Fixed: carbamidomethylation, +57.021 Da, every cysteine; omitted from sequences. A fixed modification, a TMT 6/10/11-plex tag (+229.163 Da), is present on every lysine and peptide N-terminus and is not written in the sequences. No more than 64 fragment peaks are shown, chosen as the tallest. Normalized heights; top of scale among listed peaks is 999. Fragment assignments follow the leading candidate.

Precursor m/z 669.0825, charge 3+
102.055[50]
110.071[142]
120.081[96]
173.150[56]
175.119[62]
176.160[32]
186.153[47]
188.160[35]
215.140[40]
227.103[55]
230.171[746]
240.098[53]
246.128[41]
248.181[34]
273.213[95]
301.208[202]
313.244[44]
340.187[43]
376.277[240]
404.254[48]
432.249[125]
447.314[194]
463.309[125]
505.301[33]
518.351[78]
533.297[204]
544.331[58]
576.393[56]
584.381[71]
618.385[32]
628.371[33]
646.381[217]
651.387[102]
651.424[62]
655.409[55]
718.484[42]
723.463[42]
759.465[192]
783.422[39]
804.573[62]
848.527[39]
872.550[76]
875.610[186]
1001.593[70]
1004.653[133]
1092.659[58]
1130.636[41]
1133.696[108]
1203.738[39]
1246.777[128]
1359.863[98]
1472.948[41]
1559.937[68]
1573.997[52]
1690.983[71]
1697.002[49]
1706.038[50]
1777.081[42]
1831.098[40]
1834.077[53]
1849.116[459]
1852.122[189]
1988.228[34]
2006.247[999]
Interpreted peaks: {"230.17": "intact tag", "376.28": "y1", "646.38": "b4", "533.30": "b3", "301.21": "b1", "447.31": "y2", "759.47": "b5", "875.61": "y4", "1004.65": "y5", "1246.78": "y7", "432.25": "b2", "1133.70": "y6", "1359.86": "y8", "273.21": "a1", "872.55": "b6", "1001.59": "b7", "804.57": "y3", "1574.00": "y10", "102.06": "imm. E", "404.25": "a2", "1472.95": "y9", "1130.64": "b8", "505.30": "a3", "628.37": "b4-H2O", "618.39": "a4"}
Candidate sequences:
  AMTILLEEAKAK (0.99)
PTMs: only the fixed ones
Formula: C82[13C]12H164N17[15N]3O24S
Precursor mass error: -0.2 ppm
Backbone bonds with an ion: 11 of 11
Taxon: Homo sapiens
Measured neutral mass: 2004.226 Da

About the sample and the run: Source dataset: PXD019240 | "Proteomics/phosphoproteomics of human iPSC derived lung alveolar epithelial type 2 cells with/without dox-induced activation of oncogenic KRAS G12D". Source organism: Homo sapiens. The sample: strain: iPSC line with NKX2-1 GFP and SFTPC tdTomato reporters; material: iPSC-derived alveolar epithelial type 2 cells; genotype: doxycycline-inducible KRAS G12D in AAVS1; extract: whole proteome; tmt mix: doxycycline vs vehicle. Digestion enzyme: trypsin. Acquired on Q Exactive HF-X. The peak lists were processed by MaxQuant, which moves fragments of known charge to their 1+ m/z.